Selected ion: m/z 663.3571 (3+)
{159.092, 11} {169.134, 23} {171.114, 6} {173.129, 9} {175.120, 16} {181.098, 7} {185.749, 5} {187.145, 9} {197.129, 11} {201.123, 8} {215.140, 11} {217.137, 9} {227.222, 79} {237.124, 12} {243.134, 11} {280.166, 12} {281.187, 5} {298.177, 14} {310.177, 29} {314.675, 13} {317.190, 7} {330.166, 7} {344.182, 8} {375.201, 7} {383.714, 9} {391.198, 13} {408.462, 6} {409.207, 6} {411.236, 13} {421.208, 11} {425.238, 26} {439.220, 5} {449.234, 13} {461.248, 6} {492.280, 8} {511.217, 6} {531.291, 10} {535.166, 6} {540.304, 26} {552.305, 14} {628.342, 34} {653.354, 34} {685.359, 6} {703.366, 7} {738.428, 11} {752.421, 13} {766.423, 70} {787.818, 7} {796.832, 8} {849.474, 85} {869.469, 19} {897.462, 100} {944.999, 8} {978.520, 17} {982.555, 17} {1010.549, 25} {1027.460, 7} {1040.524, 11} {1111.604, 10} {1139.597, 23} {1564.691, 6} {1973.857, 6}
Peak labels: 897.46 [b8], 849.47 [y7], 766.42 [b7], 653.35 [y5], 310.18 [y2], 425.24 [y7(2+)], 540.30 [int(PVTLQ[+0.9840])], 1010.55 [b9], 169.13 [int(PV-CO)], 1139.60 [b10], 869.47 [a8], 982.56 [a9], 978.52 [y8], 552.31 [y4], 298.18 [int(PVT)], 449.23 [b8(2+)], 752.42 [y6], 280.17 [int(PVT-H2O)], 421.21 [y3-H2O], 215.14 [int(TL)], 197.13 [int(PV)], 243.13 [int(LE)], 738.43 [a7], 173.13 [int(VT-CO)], 383.71 [b7(2+)], 187.15 [int(TL-CO)], 945.00 [y16(2+)], 201.12 [int(VT)], 344.18 [int(TLQ[+0.9840])], 703.37 [int(PVTLQ[+0.9840]Y)], 375.20 [b7-NH3(2+)], 439.22 [y3]
Peptide candidates:
#1 VNGRPLEMIEPVTLQ[+0.9840]YK (confidence 99%)
Chemical formula: C89H146N22O27S
Monoisotopic mass: 1987.0448 Da
Precursor error: +2.3 ppm
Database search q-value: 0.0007
Taxon: Danio rerio
Neutral mass: 1987.049 Da
Order taken from the database: N2-E7, Y16-K17

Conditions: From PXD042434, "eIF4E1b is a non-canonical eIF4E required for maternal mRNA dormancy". This sample is of Danio rerio origin. Cleaved with trypsin. How were the ions fragmented? By HCD.